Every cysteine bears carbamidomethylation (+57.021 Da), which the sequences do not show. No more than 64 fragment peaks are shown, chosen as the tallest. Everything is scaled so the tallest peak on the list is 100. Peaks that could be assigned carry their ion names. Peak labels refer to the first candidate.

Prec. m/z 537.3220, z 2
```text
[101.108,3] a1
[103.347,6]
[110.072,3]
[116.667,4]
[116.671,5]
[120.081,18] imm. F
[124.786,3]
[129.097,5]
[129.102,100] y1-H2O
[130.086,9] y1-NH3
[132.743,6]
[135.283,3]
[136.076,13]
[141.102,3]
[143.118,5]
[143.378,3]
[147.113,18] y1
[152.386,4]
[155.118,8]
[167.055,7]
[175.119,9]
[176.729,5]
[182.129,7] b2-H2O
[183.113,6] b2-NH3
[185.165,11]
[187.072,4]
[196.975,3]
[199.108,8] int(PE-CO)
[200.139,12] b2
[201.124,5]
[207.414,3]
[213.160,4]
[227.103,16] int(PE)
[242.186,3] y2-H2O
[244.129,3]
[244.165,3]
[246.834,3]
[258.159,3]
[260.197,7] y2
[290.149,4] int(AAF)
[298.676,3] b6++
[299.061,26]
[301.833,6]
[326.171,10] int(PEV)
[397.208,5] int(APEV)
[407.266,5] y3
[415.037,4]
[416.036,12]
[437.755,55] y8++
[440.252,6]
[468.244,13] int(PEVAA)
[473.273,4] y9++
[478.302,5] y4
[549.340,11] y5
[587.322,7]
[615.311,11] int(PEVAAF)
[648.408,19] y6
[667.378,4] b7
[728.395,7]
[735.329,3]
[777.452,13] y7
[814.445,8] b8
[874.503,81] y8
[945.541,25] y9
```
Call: KAPEVAAFLK
Probability correct: 0.99
PTMs: none
Chemical formula: C51H84N12O13
Monoisotopic mass: 1072.6281 Da
Precursor error: +1.3 ppm

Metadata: Enzyme: trypsin. The instrument was Q Exactive HF.